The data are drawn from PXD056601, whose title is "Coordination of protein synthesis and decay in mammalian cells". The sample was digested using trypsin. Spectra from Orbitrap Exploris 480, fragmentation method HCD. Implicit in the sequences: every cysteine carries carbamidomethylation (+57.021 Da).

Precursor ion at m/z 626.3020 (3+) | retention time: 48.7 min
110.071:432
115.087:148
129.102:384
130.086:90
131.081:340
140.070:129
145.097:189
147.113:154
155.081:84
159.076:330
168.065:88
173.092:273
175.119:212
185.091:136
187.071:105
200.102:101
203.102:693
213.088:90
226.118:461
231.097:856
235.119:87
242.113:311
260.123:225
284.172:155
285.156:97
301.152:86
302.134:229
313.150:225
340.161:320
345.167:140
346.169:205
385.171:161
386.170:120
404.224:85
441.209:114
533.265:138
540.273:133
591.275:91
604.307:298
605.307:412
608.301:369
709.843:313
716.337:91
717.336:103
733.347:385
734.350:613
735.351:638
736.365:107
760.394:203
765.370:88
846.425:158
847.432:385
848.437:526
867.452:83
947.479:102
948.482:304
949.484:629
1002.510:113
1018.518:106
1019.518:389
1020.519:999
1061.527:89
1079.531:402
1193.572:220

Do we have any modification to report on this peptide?
No modification to report.

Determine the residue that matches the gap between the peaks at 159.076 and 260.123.
Gap 101.047: threonine (T), residue mass 101.048.

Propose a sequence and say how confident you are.
#1 SATAQPQNPDMTHTIHK: 99%

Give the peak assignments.
110.07 H immonium | 129.10 y1-18 | 130.09 y1-17 | 131.08 a2 | 147.11 y1 | 159.08 b2 | 242.11 b3-18 | 260.12 b3 | 284.17 y2 | 301.15 internal TAQ | 313.15 b4-18 | 340.16 internal PQN | 441.21 b5-18 | 540.27 y9^2 | 709.84 y12^2 | 765.37 y13-17^2 | 867.45 y7 | 1061.53 y9-18 | 1079.53 y9 | 1193.57 y10

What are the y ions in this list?
y1, y2, y7, y9, y10 and y12.

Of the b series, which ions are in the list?
b2 and b3.

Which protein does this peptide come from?
Endoplasmic reticulum-Golgi intermediate compartment protein 1 (Ergic1, Q9DC16), residues 136 to 152.

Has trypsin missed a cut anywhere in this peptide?
No missed sites.